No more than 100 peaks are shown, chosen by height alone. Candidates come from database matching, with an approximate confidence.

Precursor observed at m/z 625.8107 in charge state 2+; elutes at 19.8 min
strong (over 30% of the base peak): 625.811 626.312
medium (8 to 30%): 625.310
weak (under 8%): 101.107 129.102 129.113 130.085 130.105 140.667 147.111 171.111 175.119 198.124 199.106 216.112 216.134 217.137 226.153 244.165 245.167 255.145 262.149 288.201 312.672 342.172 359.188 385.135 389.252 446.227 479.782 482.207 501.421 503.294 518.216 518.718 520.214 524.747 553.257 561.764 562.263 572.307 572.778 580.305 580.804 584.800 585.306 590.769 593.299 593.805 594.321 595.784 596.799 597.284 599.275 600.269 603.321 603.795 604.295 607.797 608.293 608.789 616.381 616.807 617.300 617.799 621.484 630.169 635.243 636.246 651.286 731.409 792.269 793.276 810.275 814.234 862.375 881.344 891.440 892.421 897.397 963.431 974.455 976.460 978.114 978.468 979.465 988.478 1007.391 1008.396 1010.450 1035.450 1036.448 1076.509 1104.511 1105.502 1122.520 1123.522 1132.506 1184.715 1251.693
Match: KSGSC[+57.0215]DLNTLR [99%]
Calculated monoisotopic mass: 1249.6085 Da
Precursor error: -1.3 ppm
Intensity explained: 81%
Backbone bonds with an ion: 10 of 10
Measured neutral mass: 1249.607 Da
Order taken from the database: none
Assignments: 101.107 (a1+); 129.113 (immonium R); 175.119 (y1+); 198.124 (b2-H2O+); 199.106 (b2-NH3+); 216.134 (b2+); 217.137 (b2+ 13C); 255.145 (b3-H2O+); 288.201 (y2+); 342.172 (b4-H2O+); 389.252 (y3+); 446.227 (y7++); 482.207 (b9++); 503.294 (y4+); 520.214 (b5+); 553.257 (y10-NH3++); 561.764 (y10++); 562.263 (y10++ 13C); 616.381 (y5+); 616.807 (precursor-H2O++); 617.300 (precursor-NH3++); 617.799 (precursor-NH3++ 13C); 625.811 (precursor++); 626.312 (precursor++ 13C); 635.243 (b6+); 636.246 (b6+ 13C); 731.409 (y6+); 862.375 (b8+); 891.440 (y7+); 963.431 (b9+); 978.468 (y8+); 979.465 (y8+ 13C); 1076.509 (b10+); 1104.511 (y10-H2O+); 1122.520 (y10+); 1123.522 (y10+ 13C)

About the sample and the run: Experimental condition: run type: standard. Ions fragmented via HCD. Sample: chemically synthesised peptides.